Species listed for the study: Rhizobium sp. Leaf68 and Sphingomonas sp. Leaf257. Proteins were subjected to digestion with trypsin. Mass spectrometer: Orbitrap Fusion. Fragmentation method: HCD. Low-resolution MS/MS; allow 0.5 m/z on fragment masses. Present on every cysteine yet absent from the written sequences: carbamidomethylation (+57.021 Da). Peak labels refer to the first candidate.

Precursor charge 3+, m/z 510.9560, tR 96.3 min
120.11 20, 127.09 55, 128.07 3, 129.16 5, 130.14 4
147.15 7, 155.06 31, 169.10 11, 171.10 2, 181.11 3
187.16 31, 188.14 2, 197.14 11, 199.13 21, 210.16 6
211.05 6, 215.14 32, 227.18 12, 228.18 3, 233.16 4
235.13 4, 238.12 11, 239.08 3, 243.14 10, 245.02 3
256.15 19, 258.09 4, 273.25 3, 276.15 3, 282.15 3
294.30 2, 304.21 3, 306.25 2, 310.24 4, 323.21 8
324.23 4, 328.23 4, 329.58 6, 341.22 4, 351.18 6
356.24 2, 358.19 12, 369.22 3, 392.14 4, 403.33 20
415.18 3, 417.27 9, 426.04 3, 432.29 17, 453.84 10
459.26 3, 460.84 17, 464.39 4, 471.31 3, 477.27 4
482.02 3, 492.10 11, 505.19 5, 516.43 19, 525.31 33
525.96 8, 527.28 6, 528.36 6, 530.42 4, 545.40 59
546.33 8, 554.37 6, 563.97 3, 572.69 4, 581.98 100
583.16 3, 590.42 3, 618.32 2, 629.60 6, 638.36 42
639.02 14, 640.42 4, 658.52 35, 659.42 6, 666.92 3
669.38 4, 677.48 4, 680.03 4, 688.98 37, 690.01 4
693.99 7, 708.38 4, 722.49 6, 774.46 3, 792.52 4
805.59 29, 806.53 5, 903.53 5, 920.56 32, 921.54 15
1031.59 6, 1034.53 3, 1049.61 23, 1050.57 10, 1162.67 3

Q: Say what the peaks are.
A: y1 +K at 147.15; y2 +E at 276.15; y3 +R at 432.29; y4 +L at 545.40; y5 +I at 658.52; y6 +F at 805.59; y6++ at 403.33; y7 +D at 920.56; y7++ at 460.84; y8 +E at 1049.61; y8++ at 525.31; y9 +L at 1162.67; y9++ at 581.98; y10++ +L at 638.36; y11++ +T at 688.98; y12+++ +P at 492.10; b2 +GP at 155.06; b3 +T at 256.15; b4 +L at 369.22; b6++ +LE at 306.25; y1-H2O at 129.16; y5-H2O at 640.42; y8-H2O++ at 516.43; b3-H2O at 238.12; b7-H2O at 708.38; a2 at 127.09; immonium F at 120.11; y4 M+1 at 546.33; y5 M+1 at 659.42; y6 M+1 at 806.53; y7 M+1 at 921.54; y8 M+1 at 1050.57

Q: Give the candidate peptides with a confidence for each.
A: GPTLLEDFILREK
ID confidence: 0.99

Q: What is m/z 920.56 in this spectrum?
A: mz=920.56; ion=y7; description=the last 7 residues (DFILREK), charge 1+

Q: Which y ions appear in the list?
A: y1, y2, y3, y4, y5, y6, y7, y8, y9, y10, y11 and y12.

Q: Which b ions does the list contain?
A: b2, b3, b4 and b6.